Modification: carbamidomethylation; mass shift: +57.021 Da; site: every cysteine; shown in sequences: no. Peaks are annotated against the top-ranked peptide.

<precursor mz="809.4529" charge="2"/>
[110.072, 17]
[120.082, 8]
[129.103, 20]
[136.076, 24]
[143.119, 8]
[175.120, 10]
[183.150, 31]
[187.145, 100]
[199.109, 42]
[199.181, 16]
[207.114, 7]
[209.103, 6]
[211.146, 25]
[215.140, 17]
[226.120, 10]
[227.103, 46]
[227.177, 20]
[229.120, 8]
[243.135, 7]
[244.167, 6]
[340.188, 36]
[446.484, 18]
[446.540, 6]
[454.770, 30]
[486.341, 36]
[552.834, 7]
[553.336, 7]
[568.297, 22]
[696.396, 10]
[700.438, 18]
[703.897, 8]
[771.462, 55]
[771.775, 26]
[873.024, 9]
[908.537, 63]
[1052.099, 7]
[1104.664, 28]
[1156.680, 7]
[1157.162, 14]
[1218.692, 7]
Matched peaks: 175.120 = y1 +R, 486.341 = y4 +VVL, 700.438 = y6 +VD, 908.537 = y8 +HA, 454.770 = y8^2, 1104.664 = y10 +PV, 552.834 = y10^2, 1218.692 = y11 +N, 703.897 = y13^2 +ST, 211.146 = b2 +PI, 183.150 = a2, 110.072 = imm(H), 553.336 = y10^2 iso1
Candidates, best first:
1. PISTNPVHAVDVVLR isolated at M+1: 0.75
2. PISTN[Deamidated]PVHAVDVVLR: 0.15

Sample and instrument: The sample derives from Homo sapiens. The peptides result from digestion with trypsin. The technique used to fragment the peptides was HCD.